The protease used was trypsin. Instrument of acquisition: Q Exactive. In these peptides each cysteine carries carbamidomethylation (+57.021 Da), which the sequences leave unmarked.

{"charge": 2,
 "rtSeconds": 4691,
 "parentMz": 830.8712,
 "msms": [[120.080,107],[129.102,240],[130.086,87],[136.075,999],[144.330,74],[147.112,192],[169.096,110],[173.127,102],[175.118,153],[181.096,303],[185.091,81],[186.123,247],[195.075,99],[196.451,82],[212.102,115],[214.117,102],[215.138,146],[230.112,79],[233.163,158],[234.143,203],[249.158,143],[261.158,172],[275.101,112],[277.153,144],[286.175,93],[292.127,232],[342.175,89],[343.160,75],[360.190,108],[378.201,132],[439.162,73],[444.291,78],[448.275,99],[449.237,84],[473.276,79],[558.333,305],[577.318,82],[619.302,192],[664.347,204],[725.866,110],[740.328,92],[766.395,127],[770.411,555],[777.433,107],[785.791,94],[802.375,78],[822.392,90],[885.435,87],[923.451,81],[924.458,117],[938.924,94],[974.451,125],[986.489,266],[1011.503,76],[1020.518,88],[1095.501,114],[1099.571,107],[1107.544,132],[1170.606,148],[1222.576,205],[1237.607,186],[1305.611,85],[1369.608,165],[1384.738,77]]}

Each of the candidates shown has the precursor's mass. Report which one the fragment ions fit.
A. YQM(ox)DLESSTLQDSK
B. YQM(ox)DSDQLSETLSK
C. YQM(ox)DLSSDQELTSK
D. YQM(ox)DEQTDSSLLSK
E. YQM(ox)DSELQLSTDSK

B, peptide YQM(ox)DSDQLSETLSK.

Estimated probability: 99%
Identified fragments:
| m/z | ion |
|---|---|
| 136.075 | immonium Y |
| 129.102 | y1-H2O |
| 292.127 | b2 |
| 1222.576 | y11 |
| 664.347 | y6 |
| 234.143 | y2 |
| 147.112 | y1 |
| 1369.608 | y12 |
| 1107.544 | y10 |
| 275.101 | b2-NH3 |
| 777.433 | y7 |
| 448.275 | y4 |
| 740.328 | y13-H2O^2 |
| 1020.518 | y9 |
| 130.086 | y1-NH3 |
| 1305.611 | y12-CH4SO |
| 577.318 | y5 |
| 439.162 | b3 |